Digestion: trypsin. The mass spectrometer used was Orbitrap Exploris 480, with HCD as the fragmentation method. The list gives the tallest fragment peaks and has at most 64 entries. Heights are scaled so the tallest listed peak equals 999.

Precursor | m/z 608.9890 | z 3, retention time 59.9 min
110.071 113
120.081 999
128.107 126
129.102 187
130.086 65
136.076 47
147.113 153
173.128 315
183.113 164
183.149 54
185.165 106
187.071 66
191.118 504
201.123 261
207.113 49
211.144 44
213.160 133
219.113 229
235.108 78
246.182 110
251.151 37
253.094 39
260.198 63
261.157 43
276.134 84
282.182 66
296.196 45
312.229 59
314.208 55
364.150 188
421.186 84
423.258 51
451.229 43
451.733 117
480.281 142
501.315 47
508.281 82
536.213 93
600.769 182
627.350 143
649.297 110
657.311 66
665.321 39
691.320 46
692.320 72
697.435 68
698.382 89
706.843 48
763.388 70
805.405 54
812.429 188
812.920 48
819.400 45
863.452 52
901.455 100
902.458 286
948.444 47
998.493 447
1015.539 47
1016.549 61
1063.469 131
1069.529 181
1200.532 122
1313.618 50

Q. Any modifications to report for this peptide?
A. Yes, this peptide carries carbamidomethylation on C14.

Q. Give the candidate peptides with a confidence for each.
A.
1) VTVIVLHDEGILDC[+57.0215]NK (99%)

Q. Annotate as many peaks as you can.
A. 173.128 = a(2); 201.123 = b(2); 129.102 = y(1)-H2O; 600.769 = y(10)++; 183.113 = b(2)-H2O; 147.113 = y(1); 1063.469 = y(9); 1200.532 = y(10); 110.071 = imm(H); 649.297 = y(5); 536.213 = y(4); 421.186 = y(3); 763.388 = y(13)++; 282.182 = b(3)-H2O; 657.311 = y(11)++; 130.086 = y(1)-NH3; 312.229 = int. VIV; 314.208 = int. TVI; 863.452 = y(15)++; 1313.618 = y(11); 812.920 = y(14)++; 706.843 = y(12)++; 948.444 = y(8); 296.196 = int. TVI-H2O; 819.400 = y(7); 261.157 = y(2)

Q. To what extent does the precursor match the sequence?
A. Using the theoretical m/z of 608.9890, one obtains an error of 0.0 ppm.